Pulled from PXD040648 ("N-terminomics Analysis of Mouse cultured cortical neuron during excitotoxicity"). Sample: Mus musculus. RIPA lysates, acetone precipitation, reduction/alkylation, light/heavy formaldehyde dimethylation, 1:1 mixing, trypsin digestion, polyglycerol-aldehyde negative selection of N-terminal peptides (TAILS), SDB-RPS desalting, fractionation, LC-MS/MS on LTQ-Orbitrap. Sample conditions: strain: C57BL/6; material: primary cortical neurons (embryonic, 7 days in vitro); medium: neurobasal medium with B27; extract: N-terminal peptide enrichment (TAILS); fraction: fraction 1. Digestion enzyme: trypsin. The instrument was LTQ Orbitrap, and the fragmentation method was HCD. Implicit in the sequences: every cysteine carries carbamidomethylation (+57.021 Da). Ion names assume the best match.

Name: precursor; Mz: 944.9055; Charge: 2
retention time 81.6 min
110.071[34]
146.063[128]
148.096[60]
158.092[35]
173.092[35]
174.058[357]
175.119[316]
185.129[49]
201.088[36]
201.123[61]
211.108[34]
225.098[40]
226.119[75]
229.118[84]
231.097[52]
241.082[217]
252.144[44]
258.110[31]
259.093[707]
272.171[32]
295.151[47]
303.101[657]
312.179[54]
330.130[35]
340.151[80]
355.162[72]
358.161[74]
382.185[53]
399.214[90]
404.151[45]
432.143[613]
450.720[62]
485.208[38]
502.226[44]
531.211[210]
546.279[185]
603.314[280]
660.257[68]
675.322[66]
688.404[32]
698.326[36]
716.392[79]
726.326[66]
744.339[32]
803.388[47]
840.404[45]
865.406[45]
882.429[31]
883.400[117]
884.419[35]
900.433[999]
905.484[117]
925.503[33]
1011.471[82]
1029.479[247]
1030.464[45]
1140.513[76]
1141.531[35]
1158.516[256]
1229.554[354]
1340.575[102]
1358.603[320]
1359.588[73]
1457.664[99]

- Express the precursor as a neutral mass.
  That works out to 1887.796 Da: (m/z − 1.00728) × 2.

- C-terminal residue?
  R, that is, arginine.

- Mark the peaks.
  y7	900.433
int(EE)	259.093
b2	303.101
b3	432.143
b1	174.058
y10	1229.554
y11	1358.603
y1	175.119
y9	1158.516
y8	1029.479
int(EE-H2O)	241.082
b4	531.211
y4	546.279
a1	146.063
y7-NH3	883.400
y11-H2O	1340.575
y12	1457.664
y3	399.214
int(EV)	229.118
y8-H2O	1011.471
int(EEV-H2O)	340.151
y9-H2O	1140.513
int(PQ)	226.119
int(EEV)	358.161
int(EPQ)	355.162
b5	660.257
y5	675.322
int(PQEFSH)	726.326
y7^2+	450.720
int(EV-CO)	201.123
y2	312.179
y3-NH3	382.185
int(EE-CO)	231.097
y2-NH3	295.151
y6	803.388
a3	404.151
int(PQEF)	502.226
int(SH)	225.098
int(EA)	201.088
int(EA-CO)	173.092
y1-NH3	158.092
int(EAE)	330.130
int(EV-H2O)	211.108
Imm-H	110.071
y7-H2O	882.429
int(QE)	258.110

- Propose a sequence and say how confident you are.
    (ac)-MEEVEAEEPQEFSHR: near certain

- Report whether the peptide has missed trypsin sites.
  There are none.

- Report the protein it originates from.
  Centromere protein S (Cenps, Q9D084), residues 1 to 15.

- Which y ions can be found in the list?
  y1, y2, y3, y4, y5, y6, y7, y8, y9, y10, y11 and y12.